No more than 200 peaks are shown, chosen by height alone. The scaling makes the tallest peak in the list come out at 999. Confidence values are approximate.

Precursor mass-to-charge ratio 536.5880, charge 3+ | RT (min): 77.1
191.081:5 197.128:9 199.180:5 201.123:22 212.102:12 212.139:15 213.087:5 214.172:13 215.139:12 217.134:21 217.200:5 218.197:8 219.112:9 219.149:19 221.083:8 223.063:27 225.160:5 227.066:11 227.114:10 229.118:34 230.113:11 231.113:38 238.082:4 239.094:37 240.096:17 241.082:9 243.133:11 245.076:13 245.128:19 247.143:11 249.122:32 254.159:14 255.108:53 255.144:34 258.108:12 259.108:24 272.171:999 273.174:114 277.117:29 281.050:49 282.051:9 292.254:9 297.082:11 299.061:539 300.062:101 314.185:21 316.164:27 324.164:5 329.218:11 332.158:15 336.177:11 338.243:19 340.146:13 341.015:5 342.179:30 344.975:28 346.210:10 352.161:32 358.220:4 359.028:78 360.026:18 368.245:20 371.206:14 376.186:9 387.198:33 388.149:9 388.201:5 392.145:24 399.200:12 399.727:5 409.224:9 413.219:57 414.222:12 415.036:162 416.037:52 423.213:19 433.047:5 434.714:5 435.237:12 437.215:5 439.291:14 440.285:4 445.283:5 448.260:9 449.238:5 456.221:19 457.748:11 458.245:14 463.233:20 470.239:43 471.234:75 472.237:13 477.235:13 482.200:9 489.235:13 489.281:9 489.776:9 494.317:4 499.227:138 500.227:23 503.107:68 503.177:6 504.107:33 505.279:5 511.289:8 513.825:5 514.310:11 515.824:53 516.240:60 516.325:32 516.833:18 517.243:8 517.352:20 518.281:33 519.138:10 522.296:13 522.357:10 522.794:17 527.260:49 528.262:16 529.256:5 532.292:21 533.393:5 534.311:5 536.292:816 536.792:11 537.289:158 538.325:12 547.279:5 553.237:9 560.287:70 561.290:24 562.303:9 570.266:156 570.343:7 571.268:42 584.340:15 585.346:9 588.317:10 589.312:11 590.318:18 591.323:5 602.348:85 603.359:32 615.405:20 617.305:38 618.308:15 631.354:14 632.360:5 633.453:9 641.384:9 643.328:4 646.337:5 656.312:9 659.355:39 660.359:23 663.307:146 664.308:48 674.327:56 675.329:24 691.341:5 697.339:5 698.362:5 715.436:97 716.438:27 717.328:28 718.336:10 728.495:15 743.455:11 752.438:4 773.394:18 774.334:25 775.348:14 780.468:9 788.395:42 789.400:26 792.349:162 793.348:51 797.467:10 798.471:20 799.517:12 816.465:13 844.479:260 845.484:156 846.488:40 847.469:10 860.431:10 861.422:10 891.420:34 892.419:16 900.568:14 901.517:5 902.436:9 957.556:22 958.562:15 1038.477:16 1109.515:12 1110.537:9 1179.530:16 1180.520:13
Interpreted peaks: 227.114 -> a_3; 254.159 -> y_2-H2O; 255.108 -> b_3; 255.144 -> y_2-NH3; 272.171 -> y_2; 273.174 -> y_2 M+1; 316.164 -> int. PFA; 324.164 -> a_4; 332.158 -> y_5(2+); 342.179 -> int. PPF; 352.161 -> b_4; 376.186 -> int. FVE; 387.198 -> y_3; 388.201 -> y_3 M+1; 392.145 -> int. FED; 399.200 -> int. GPPF; 413.219 -> int. PPFA; 414.222 -> int. PPFA M+1; 463.233 -> int. PFAF; 471.234 -> a_5; 472.237 -> a_5 M+1; 499.227 -> b_5; 500.227 -> b_5 M+1; 516.240 -> y_4; 517.243 -> y_4 M+1; 560.287 -> int. PPFAF; 561.290 -> int. PPFAF M+1; 562.303 -> int. PFAFV; 570.266 -> b_6; 571.268 -> b_6 M+1; 659.355 -> int. PPFAFV; 660.359 -> int. PPFAFV M+1; 663.307 -> y_5; 664.308 -> y_5 M+1; 691.341 -> int. PFAFVE; 717.328 -> b_7; 718.336 -> b_7 M+1; 774.334 -> y_6-H2O; 792.349 -> y_6; 793.348 -> y_6 M+1; 891.420 -> y_7; 892.419 -> y_7 M+1; 1038.477 -> y_8; 1109.515 -> y_9
Peptide: (+43.01)-GGPPFAFVEFEDPR
Confidence: firm, 99%
Formula: C75H102N18O22
Calculated mass: 1606.7416 Da
Share of listed intensity explained: 37%
Precursor neutral mass: 1606.742 Da

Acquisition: The analysed material came from Homo sapiens. Sample conditions: strain: BT-474; material: cultured breast cancer cells; extract: full proteome, hydrophilic strong anion exchange fractionation; fraction: 16. Proteins were proteolysed with trypsin. Tandem mass spectra were obtained by HCD.